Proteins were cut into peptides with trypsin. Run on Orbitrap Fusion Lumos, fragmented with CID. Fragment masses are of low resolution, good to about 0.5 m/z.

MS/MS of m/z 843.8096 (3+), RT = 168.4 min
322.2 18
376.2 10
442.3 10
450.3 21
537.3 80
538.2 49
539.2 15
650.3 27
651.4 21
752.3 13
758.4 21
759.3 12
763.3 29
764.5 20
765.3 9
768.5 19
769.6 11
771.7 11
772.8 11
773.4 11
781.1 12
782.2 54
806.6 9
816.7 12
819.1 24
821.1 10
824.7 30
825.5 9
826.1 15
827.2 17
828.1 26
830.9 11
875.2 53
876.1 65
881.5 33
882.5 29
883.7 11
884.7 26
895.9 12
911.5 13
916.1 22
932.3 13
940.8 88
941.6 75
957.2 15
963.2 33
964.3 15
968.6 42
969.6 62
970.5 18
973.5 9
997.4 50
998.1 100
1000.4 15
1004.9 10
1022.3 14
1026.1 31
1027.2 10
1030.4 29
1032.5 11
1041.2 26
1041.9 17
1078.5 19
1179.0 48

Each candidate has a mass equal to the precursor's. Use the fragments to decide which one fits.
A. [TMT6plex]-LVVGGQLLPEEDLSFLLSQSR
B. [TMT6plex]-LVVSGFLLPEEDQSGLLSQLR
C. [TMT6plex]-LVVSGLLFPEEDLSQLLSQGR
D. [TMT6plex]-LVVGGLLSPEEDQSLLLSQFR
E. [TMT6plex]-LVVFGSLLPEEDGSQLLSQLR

Candidate D: [TMT6plex]-LVVGGLLSPEEDQSLLLSQFR. Matched b and y ions per candidate: 1 for A, 1 for B, 2 for C, 13 for D and 1 for E.

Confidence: firm, 99%
Peak assignments:
y2: 322.2
b2: 442.3
y3: 450.3
y4: 537.3
y5: 650.3
y6: 763.3
b6: 768.5
b6 13C: 769.6
y14++: 824.7
b15-H2O++: 875.2
b7 or y15++: 881.5
b16++: 940.8
b8: 968.6
b17++: 997.4